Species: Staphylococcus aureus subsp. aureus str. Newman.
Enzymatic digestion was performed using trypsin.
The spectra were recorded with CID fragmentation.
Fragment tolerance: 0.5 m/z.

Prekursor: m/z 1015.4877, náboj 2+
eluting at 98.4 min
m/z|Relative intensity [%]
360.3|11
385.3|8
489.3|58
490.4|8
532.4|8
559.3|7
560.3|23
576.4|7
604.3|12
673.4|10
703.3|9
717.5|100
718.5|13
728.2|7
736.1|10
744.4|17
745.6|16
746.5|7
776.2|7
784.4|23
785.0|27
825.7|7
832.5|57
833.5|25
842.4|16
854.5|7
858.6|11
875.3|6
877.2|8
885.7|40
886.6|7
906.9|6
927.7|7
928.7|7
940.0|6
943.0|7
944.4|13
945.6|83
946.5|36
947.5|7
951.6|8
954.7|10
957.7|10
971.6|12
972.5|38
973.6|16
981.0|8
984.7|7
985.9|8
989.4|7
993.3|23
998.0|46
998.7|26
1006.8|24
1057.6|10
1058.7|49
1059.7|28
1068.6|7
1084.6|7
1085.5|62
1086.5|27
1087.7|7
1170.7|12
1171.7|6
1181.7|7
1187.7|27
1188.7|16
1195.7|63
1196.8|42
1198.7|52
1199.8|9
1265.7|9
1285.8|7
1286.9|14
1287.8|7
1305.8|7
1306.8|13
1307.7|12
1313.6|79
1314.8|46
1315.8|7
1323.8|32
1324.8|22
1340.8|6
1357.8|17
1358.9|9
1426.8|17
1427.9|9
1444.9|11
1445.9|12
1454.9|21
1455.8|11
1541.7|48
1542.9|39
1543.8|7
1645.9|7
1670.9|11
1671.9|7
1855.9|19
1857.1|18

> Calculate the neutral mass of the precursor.
The value is 2028.961 Da, the product of (m/z − 1.00728) and 2.

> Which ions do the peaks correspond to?
y_3 at 360.3; y_4 at 489.3; y_4 iso1 at 490.4; b_5-NH3 at 559.3; b_5 at 576.4; y_5 at 604.3; y_6 at 717.5; y_6 iso1 at 718.5; y_13^2 at 784.4; y_7 at 832.5; y_7 iso1 at 833.5; y_15^2 at 885.7; y_8-H2O at 927.7; a_8 at 944.4; y_8 at 945.6; y_8 iso1 at 946.5; b_8 at 972.5; b_8 iso1 at 973.6; parent-H2O^2 at 1006.8; a_9 at 1057.6; y_9 at 1058.7; y_9 iso1 at 1059.7; b_9-NH3 at 1068.6; b_9 at 1085.5; b_9 iso1 at 1086.5; b_10-NH3 at 1181.7; y_10 at 1195.7; y_10 iso1 at 1196.8; b_10 at 1198.7; b_10 iso1 at 1199.8; a_11 at 1285.8; y_11-H2O at 1305.8; y_11-NH3 at 1306.8; y_11-NH3 iso1 at 1307.7; b_11 at 1313.6; b_11 iso1 at 1314.8; y_11 at 1323.8; y_11 iso1 at 1324.8; b_12 at 1426.8; b_12 iso1 at 1427.9; y_12 at 1454.9; y_12 iso1 at 1455.8; b_13 at 1541.7; b_13 iso1 at 1542.9; b_14 at 1670.9; b_14 iso1 at 1671.9; b_16 at 1855.9; b_16 iso1 at 1857.1

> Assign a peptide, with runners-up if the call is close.
MESDLMQHIIDLDEGKR [99%]

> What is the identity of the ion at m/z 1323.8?
That peak, m/z 1323.8, is y_11: the last 11 residues (QHIIDLDEGKR), charge 1+.

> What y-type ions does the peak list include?
y3, y4, y5, y6, y7, y8, y9, y10, y11, y12, y13 and y15.

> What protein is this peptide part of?
Phosphoribosylamine--glycine ligase (purD, P65895), residues 298 to 314.